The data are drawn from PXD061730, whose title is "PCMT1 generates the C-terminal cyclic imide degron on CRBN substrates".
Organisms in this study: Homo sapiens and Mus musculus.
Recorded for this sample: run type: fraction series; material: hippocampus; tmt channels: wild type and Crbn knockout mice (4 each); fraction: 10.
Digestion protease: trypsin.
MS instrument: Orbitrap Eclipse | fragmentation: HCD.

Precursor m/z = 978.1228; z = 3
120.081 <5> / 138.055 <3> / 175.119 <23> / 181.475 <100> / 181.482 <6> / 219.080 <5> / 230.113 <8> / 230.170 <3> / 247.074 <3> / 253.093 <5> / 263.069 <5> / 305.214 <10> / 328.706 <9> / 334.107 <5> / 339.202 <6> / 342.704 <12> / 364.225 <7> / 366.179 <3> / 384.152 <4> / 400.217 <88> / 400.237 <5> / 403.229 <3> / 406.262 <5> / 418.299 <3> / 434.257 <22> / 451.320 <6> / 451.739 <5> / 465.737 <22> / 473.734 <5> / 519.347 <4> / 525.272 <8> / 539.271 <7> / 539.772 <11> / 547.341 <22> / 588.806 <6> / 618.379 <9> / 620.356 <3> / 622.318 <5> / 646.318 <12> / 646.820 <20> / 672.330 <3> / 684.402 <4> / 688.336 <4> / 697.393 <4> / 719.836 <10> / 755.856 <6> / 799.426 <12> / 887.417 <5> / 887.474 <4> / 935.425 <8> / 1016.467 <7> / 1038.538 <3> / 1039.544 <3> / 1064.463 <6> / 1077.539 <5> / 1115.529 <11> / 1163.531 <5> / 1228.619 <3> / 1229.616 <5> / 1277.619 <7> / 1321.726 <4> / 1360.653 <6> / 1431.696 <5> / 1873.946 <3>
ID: (+304.21)-ELHDMFVDM(+15.99)AM(+15.99)LVESQGEMIDR 99%
Monoisotopic mass: 2931.3447 Da
Matched intensity: 50%
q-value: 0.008
Neutral mass: 2931.347 Da
Matched peaks: 120.081 is imm. F, 175.119 is y1, 219.080 is internal-M(+15.99)A, 247.074 is internal-DM, 253.093 is internal-HD, 263.069 is internal-DM(+15.99), 305.214 is whole tag, 334.107 is internal-DM(+15.99)A, 342.704 is b3++, 366.179 is internal-LHD, 400.217 is b4++, 403.229 is y3, 406.262 is a1, 434.257 is b1, 465.737 is b5++, 519.347 is a2, 539.271 is b6++, 547.341 is b2, 588.806 is b7++, 646.318 is b8++, 684.402 is b3, 719.836 is b9++, 799.426 is b4, 935.425 is y8, 1064.463 is y9, 1077.539 is b6, 1163.531 is y10